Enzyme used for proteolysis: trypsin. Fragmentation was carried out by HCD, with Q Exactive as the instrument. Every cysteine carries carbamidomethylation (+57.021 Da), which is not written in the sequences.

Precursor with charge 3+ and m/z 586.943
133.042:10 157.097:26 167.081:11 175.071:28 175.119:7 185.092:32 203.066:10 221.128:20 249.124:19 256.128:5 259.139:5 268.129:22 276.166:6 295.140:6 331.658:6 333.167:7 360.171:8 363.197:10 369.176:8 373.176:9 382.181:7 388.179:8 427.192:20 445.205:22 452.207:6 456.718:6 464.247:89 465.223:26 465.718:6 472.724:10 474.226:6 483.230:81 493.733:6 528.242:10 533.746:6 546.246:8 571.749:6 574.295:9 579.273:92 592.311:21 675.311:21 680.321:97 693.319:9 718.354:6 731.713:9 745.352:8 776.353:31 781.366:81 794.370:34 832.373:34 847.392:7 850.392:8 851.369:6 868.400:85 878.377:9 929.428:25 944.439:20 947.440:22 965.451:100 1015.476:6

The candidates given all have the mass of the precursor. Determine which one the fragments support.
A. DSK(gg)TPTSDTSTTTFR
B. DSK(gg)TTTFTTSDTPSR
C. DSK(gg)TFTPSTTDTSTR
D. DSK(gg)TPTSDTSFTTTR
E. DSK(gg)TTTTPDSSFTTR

Which one? C, DSK(gg)TFTPSTTDTSTR. Tally of matched b and y ions: 5 for A, 6 for B, 15 for C, 6 for D and 5 for E.

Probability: 99%
Fragment annotation: int(PS-CO) at 157.097; int(PS-H2O) at 167.081; a_2 at 175.071; y_1 at 175.119; int(PS) at 185.092; b_2 at 203.066; int(TF-CO) at 221.128; int(TF) at 249.124; y_2-NH3 at 259.139; y_2 at 276.166; y_6-H2O^2 at 331.658; y_3 at 363.197; y_7-H2O^2 at 382.181; b_3-H2O at 427.192; b_3 at 445.205; y_4 at 464.247; y_9-H2O^2 at 474.226; y_9^2 at 483.230; b_4-H2O at 528.242; b_4 at 546.246; y_5 at 579.273; int(K(gg)TFT) at 592.311; b_5-H2O at 675.311; y_6 at 680.321; b_5 at 693.319; b_6-H2O at 776.353; y_7 at 781.366; b_6 at 794.370; y_8-H2O at 850.392; y_8-NH3 at 851.369; y_8 at 868.400; y_9-H2O at 947.440; y_9 at 965.451